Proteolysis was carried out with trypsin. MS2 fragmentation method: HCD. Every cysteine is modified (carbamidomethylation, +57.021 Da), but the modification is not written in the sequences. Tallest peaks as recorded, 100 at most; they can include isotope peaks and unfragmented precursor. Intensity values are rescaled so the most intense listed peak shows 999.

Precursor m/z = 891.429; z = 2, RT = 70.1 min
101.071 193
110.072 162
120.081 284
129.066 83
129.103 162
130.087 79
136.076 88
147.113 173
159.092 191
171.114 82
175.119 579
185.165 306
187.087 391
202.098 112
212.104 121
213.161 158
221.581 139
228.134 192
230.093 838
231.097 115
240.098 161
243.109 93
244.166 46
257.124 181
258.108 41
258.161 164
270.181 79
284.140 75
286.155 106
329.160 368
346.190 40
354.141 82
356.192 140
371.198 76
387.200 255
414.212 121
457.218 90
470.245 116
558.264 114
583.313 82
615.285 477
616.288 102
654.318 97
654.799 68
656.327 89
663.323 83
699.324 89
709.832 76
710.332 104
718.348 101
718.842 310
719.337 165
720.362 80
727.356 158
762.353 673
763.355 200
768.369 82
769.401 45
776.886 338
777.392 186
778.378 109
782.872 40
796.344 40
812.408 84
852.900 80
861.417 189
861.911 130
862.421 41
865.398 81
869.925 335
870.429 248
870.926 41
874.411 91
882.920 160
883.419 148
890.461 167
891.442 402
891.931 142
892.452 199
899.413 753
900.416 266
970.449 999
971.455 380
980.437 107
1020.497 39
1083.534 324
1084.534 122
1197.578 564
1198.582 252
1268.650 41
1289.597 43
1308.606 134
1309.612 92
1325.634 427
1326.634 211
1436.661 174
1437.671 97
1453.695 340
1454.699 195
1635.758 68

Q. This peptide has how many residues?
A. Residues: 15.

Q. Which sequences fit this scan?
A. [Carbamyl]-WVQQNIAHFGGNPDR
Confidence: almost certain

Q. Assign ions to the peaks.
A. 970.449 y9, 230.093 b1, 899.413 y8, 762.353 y7, 175.119 y1, 1197.578 y11, 615.285 y6, 1325.634 y12, 971.455 y9+i, 329.160 b2, 1453.695 y13, 776.886 y14^2, 1083.534 y10, 718.842 y13-NH3^2, 120.081 imm. F, 900.416 y8+i, 387.200 y3, 1198.582 y11+i, 1326.634 y12+i, 763.355 y7+i, 1454.699 y13+i, 101.071 imm. Q, 228.134 internal VQ, 159.092 imm. W, 777.392 y14^2+i, 257.124 internal QQ, 1436.661 y13-NH3, 110.072 imm. H, 882.920 p-NH3^2, 727.356 y13^2, 883.419 p-NH3^2+i, 356.192 internal VQQ, 1308.606 y12-NH3, 1084.534 y10+i, 212.104 internal NP, 231.097 b1+i, 558.264 y5, 202.098 a1, 616.288 y6+i, 718.348 y13-H2O^2, 1437.671 y13-NH3+i, 654.318 y12-H2O^2, 243.109 internal QN, 1309.612 y12-NH3+i, 457.218 b3, 699.324 b5, 812.408 b6, 663.323 y12^2, 768.369 y14-NH3^2, 1020.497 b8

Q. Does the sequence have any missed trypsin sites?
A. No missed cleavages.

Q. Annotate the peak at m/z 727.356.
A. m/z 727.356 corresponds to y13^2, i.e. the last 13 residues (QQNIAHFGGNPDR), charge 2+.

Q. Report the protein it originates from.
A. Cocaine esterase (CES2, O00748), residues 207 to 221.

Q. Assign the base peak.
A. The peak at m/z 970.449 is assigned to y9, which represents the last 9 residues (AHFGGNPDR), charge 1+.